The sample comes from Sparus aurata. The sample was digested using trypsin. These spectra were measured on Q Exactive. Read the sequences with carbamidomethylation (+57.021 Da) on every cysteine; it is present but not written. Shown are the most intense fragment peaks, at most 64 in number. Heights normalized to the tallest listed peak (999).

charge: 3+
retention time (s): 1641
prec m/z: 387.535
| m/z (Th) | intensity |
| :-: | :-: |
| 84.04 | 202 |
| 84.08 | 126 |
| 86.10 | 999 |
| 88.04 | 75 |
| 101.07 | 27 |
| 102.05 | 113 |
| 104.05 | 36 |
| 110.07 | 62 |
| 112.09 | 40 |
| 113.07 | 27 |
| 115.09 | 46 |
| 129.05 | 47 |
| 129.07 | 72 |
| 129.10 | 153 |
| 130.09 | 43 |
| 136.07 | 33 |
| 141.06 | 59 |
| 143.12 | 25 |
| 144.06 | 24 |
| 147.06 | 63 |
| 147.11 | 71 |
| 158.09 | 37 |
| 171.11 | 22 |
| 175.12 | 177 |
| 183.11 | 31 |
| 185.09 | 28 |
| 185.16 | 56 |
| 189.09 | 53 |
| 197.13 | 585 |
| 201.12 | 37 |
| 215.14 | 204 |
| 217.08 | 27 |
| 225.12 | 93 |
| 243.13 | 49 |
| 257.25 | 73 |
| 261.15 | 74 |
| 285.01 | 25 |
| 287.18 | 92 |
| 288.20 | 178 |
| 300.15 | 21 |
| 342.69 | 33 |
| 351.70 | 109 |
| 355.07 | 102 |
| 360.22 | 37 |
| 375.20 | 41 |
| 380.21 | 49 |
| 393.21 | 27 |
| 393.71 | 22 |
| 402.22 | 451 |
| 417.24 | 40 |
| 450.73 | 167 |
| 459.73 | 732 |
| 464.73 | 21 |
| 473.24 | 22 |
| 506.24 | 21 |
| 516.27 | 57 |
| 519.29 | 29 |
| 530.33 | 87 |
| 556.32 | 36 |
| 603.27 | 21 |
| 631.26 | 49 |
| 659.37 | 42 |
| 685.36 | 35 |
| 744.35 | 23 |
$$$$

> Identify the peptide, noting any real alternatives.
  ELDTERELR, probability 99%

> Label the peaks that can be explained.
{"imm(E-H2O)": 84.04, "imm(L/I)": 86.10, "imm(D)": 88.04, "a1": 102.05, "imm(R-NH3)": 112.09, "y1-NH3": 158.09, "y1": 175.12, "internal-DT-CO": 189.09, "a2": 215.14, "internal-DT": 217.08, "b2-H2O": 225.12, "b2": 243.13, "y4²⁺": 287.18, "y2": 288.20, "y5-H2O²⁺": 342.69, "y5²⁺": 351.70, "y6-H2O²⁺": 393.21, "y6-NH3²⁺": 393.71, "y6²⁺": 402.22, "y3": 417.24, "y7-H2O²⁺": 450.73, "y7²⁺": 459.73, "y8²⁺": 516.27, "y4-NH3": 556.32, "y5-NH3": 685.36, "b6": 744.35}

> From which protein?
Tropomyosin 4b (tpm4b, A0A671YX44), residues 34 to 42.

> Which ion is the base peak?
The ion observed at m/z 86.10 is imm(L/I). It represents the immonium ion of leucine or isoleucine.